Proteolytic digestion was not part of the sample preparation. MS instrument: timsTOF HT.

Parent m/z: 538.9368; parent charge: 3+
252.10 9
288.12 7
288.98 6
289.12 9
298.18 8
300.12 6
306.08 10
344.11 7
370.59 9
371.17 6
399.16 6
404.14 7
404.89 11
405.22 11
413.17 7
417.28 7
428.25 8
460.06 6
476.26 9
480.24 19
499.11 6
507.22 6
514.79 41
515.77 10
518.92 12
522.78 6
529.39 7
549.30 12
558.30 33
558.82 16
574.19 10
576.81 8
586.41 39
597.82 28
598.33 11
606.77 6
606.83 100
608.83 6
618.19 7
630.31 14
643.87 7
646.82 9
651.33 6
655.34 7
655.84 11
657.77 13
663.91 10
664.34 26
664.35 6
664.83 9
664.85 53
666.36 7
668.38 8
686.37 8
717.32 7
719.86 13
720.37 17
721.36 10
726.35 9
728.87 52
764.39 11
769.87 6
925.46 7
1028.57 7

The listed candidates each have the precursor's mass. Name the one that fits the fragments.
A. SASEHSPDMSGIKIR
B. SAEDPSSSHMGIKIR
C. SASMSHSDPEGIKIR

Pick B, SAEDPSSSHMGIKIR. The b and y ion matches total 5 for A, 10 for B and 4 for C.

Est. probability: 99%
Annotated peaks: 606.83 (y11++), 728.87 (y13++), 514.79 (y9++), 586.41 (y5+), 558.30 (y10++), 597.82 (y11-H2O++), 719.86 (y13-H2O++), 549.30 (y10-H2O++), 764.39 (y14++), 655.84 (y12-NH3++), 413.17 (internal AEDP), 529.39 (y4+), 655.34 (y12-H2O++), 1028.57 (y9+), 288.12 (b3+), 664.35 (y12++), 300.12 (internal DPS)